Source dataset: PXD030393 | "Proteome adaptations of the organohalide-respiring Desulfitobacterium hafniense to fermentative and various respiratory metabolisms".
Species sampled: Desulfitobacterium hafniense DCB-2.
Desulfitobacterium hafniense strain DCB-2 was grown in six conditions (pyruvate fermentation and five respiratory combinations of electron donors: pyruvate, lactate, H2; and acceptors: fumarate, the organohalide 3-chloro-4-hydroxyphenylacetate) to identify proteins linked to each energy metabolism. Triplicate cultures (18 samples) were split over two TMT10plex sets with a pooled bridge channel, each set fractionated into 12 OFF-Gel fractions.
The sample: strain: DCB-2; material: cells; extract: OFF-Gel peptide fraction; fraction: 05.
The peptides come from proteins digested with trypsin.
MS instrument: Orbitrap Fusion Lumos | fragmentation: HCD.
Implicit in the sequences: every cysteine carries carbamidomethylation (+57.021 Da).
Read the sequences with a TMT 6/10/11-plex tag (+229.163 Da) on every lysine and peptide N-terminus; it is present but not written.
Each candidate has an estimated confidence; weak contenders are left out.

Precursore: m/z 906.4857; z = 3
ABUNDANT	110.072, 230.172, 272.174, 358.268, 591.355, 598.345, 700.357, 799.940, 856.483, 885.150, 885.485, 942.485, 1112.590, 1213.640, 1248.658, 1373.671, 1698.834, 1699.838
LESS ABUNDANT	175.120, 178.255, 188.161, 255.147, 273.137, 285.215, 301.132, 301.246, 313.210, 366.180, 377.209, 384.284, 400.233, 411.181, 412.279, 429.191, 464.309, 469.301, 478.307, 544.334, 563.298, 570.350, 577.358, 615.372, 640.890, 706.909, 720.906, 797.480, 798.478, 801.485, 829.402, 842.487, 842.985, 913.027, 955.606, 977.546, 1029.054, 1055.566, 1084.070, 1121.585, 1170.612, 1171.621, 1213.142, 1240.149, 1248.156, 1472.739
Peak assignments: y1 at 175.120; y2 at 272.174; y3 at 400.233; y4 at 563.298; y5 at 700.357; y6 at 829.402; y7 at 942.485; y8 at 1055.566; y9 at 1112.590; y10 at 1213.640; y11 at 1373.671; y12 at 1472.739; y14 at 1698.834; y17^2 at 1121.585; b1 at 377.209; y2-NH3 at 255.147; y16-H2O^2 at 1084.070; b2-CH4SO at 412.279; b3-CH4SO at 469.301; b4-CH4SO at 598.345; b5-CH4SO at 955.606; p-CH4SO^3 at 885.150; HYQ internal at 429.191; GEK internal at 544.334; imm. H at 110.072; cleaved tag at 230.172; p-CH4SO^3 isotope at 885.485; y14 isotope at 1699.838
Sequence: M[Oxidation]VGEKPEVCTGILEHYQPR
Confidence in the match: 99%
Formula: C113[13C]8H195N29[15N]2O35S2; Theoretical neutral mass: 2716.4082 Da; Explained intensity: 58%; Bond coverage: 15 of 18; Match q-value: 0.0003; Protein match: Glycine--tRNA ligase beta subunit (glyS, B8FUJ0); Organism: Desulfitobacterium hafniense; Order not fixed by the main ion series: G3-K5, P6-E7